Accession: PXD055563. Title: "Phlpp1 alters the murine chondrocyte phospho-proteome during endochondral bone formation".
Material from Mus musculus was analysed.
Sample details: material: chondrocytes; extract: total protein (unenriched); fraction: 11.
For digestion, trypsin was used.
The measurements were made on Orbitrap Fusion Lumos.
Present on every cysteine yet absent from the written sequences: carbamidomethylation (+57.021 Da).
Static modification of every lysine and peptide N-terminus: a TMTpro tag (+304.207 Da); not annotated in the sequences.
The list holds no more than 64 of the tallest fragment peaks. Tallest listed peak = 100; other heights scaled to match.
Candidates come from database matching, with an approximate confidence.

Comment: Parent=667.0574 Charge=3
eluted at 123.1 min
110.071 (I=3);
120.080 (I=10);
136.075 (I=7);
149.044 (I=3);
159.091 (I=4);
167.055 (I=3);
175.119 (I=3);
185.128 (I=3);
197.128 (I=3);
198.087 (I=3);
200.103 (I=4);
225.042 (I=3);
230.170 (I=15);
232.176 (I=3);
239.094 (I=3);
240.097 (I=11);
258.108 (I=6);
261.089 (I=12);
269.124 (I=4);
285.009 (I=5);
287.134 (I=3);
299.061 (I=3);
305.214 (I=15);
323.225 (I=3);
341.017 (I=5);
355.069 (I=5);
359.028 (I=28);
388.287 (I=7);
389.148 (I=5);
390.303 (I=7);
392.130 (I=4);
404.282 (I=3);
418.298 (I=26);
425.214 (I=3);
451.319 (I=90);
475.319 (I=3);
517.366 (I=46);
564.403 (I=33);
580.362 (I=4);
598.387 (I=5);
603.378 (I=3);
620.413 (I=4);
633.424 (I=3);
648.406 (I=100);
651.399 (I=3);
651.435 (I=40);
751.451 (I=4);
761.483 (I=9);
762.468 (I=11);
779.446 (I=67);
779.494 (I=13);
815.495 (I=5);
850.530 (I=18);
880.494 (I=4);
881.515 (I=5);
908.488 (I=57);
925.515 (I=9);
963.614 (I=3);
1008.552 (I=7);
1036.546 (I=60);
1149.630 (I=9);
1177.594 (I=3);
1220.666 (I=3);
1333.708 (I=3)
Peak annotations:
451.319,y1
564.403,y2
651.435,y3
779.494,y4
850.530,y5
963.614,y6
418.298,b1
517.366,b2
648.406,b3
779.446,b4
908.488,b5
1036.546,b6
1149.630,b7
1220.666,b8
633.424,y3-H2O
761.483,y4-H2O
762.468,y4-NH3
390.303,a1
620.413,a3
751.451,a4
880.494,a5
1008.552,a6
185.128,int(IA)
200.103,int(AQ)
240.097,int(EQ-H2O)
258.108,int(EQ)
261.089,int(ME)
269.124,int(AQS-H2O)
287.134,int(AQS)
389.148,int(MEQ)
392.130,int(MME)
305.214,tag ion
Candidates: {"LVMMEQIAQSLK": "99%"}
Formula: C76[13C]14H157N17[15N]4O24S2
Calculated mass: 1998.1503 Da
Error: +0.0 ppm
Matched intensity: 80%
Bonds covered: 11 of 11
From protein: Conserved oligomeric Golgi complex subunit 3 (Cog3, Q8CI04)
Position in protein: 484-495
Protein's organism: Mus musculus
Observed mass: 1998.150 Da